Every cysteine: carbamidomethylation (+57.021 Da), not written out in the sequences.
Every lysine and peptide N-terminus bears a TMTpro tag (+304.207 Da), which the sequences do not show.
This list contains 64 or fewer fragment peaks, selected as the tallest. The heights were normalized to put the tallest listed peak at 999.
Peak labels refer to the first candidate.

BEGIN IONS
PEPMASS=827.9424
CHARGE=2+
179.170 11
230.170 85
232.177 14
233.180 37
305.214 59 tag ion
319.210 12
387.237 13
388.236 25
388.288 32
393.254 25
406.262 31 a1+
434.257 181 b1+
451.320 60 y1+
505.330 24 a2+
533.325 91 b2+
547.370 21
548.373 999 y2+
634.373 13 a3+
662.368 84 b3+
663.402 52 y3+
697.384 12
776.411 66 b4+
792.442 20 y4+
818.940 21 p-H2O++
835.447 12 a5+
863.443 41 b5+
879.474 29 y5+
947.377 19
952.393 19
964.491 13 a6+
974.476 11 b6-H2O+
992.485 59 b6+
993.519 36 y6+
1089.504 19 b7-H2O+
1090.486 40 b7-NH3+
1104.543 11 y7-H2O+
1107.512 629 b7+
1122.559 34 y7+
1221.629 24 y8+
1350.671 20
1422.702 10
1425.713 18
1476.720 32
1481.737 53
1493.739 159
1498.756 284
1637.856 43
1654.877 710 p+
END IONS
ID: EVENSEDPK
Match probability: 99%
PTMs: only the fixed ones | Chemical formula: C58[13C]14H117N13[15N]4O26 | Calculated monoisotopic mass: 1653.8707 Da | Precursor error: -0.3 ppm | Matched intensity: 78% | Bonds covered: 8 of 8 | Organism: Python bivittatus | Stretches of unproven order: none

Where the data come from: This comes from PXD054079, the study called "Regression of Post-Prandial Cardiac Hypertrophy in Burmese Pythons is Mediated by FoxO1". The sample was obtained from Python bivittatus. Sample details: material: heart ventricle tissue; mixed: pooled feeding timepoints (TMT multiplex). The peptides result from digestion with trypsin. Instrument used: Q Exactive HF-X. Multiply charged fragments may be listed at their singly charged m/z, since the data were charge-deconvoluted.